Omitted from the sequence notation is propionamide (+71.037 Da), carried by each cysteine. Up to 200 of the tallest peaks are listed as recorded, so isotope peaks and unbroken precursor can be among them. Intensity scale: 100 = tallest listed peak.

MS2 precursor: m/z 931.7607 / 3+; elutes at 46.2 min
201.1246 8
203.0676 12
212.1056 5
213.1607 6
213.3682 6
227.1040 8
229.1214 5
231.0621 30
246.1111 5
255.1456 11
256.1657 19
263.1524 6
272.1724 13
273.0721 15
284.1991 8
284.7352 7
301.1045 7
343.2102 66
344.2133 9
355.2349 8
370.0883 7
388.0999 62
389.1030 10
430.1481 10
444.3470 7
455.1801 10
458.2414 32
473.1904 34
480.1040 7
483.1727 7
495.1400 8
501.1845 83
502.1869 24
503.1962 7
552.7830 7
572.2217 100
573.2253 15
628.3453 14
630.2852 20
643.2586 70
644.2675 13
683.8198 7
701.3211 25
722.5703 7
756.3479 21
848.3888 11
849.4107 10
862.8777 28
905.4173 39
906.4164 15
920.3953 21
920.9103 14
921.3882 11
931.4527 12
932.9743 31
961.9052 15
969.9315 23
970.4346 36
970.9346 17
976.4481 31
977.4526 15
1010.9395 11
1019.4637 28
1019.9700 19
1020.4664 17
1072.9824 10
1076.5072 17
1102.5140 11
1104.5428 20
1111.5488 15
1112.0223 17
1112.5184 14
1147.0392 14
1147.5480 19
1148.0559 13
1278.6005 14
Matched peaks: 572.2217 is b5, 501.1845 is b4, 643.2586 is b6, 343.2102 is y3, 388.0999 is b3, 905.4173 is y9, 970.4346 is y19++ 13C, 473.1904 is a4, 458.2414 is y4, 976.4481 is y10, 231.0621 is internal DD, 862.8777 is y17++, 1019.4637 is y20++, 701.3211 is y7, 502.1869 is b4 13C, 969.9315 is y19++, 756.3479 is b7, 920.3953 is y18++, 630.2852 is y6, 1104.5428 is y11, 1147.5480 is y23++ 13C, 256.1657 is internal IAA, 1019.9700 is y20++ 13C, 970.9346 is y19++ 13C2, 1020.4664 is y20++ 13C2, 906.4164 is y9 13C, 977.4526 is y10 13C, 273.0721 is b2, 573.2253 is b5 13C, 1278.6005 is y12, 1147.0392 is y23++, 1148.0559 is y23++ 13C2, 644.2675 is b6 13C, 272.1724 is y2, 203.0676 is internal DD-CO, 1010.9395 is y20-NH3++, 1102.5140 is y22-H2O++, 848.3888 is y8, 255.1456 is y2-NH3, 389.1030 is b3 13C, 344.2133 is y3 13C, 284.1991 is internal ALV, 355.2349 is internal AALV, 201.1246 is internal DI-CO, 483.1727 is b4-H2O, 552.7830 is y11++, 370.0883 is b3-H2O, 213.1607 is internal LV, 229.1214 is internal DI
Candidate sequences: {"(ac)-DDDIAALVVDNGSGMCKAGFAGDDAPR": "99%"}
Modified residues: acetylation on the N-terminus | Molecular formula: C115H181N33O44S2 | Calculated monoisotopic mass: 2792.2382 Da | Cleavages seen: 19 of 26 | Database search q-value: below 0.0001 | Source protein: Actin, cytoplasmic 1 (ACTB, P60709) | Protein positions: 2-28 | Species: Homo sapiens | Observed mass: 2792.260 Da | Stretches of unproven order: D1-D2, N11-M15, G22-D23, P26-R27

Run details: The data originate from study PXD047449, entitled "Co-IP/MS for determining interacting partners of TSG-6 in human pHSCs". The sample was obtained from Homo sapiens. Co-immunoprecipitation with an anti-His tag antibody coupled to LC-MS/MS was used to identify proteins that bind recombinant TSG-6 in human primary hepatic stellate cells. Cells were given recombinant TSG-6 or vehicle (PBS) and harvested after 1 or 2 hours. The sample: material: primary hepatic stellate cells; treatment: recombinant His-tagged TSG-6; time: 2 h; extract: anti-His tag co-immunoprecipitation. Protein cleavage by trypsin. The spectra come from Orbitrap Fusion, and fragmentation was by HCD.